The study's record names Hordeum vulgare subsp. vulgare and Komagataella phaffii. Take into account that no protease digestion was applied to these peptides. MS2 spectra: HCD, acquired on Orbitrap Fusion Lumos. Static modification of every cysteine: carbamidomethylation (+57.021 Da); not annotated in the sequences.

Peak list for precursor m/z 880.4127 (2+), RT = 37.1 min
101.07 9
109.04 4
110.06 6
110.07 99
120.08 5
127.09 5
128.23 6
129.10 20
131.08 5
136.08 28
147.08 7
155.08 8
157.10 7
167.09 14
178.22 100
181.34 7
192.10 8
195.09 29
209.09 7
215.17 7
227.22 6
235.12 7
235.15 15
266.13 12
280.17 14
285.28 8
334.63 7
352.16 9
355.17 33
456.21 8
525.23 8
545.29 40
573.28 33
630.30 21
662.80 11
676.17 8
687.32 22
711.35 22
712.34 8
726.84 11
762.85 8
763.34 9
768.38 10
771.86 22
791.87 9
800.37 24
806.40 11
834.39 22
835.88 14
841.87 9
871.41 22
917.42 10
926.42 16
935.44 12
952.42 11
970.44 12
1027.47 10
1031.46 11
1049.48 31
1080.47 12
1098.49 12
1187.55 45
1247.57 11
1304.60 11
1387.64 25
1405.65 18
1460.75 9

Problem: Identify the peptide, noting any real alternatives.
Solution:
- (-17.03)-QPVAGHGGFTGGPTGTHGAA - very strong, 99%

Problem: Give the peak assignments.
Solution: 110.07 (immonium H), 1187.55 (y14), 545.29 (a6), 355.17 (y4), 573.28 (b6), 1049.48 (b12), 195.09 (int GH), 1387.64 (b16-H2O), 800.37 (b18++), 871.41 (prec-H2O++), 687.32 (b8), 834.39 (b9), 711.35 (y8), 771.86 (b17++), 630.30 (b7), 1405.65 (b16), 926.42 (y11), 280.17 (a3), 835.88 (b19++), 167.09 (int GH-CO), 935.44 (b10), 266.13 (int AGH), 726.84 (y17++), 806.40 (a9), 1304.60 (b15), 1031.46 (b12-H2O), 662.80 (y15++), 1247.57 (b14), 768.38 (y9), 917.42 (b10-H2O), 791.87 (b18-NH3++), 763.34 (b17-NH3++), 101.07 (immonium Q), 762.85 (b17-H2O++), 456.21 (y5), 155.08 (int GP), 209.09 (b2), 127.09 (int GP-CO), 120.08 (immonium F)

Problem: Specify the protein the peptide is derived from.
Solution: Predicted protein (LOC123452065, F2D383, Hordeum vulgare), residues 19 to 38; the same sequence is also encoded elsewhere (other genes: 1).

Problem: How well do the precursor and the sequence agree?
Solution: The calculated m/z equals 880.4110; accordingly, the error equals +2.0 ppm.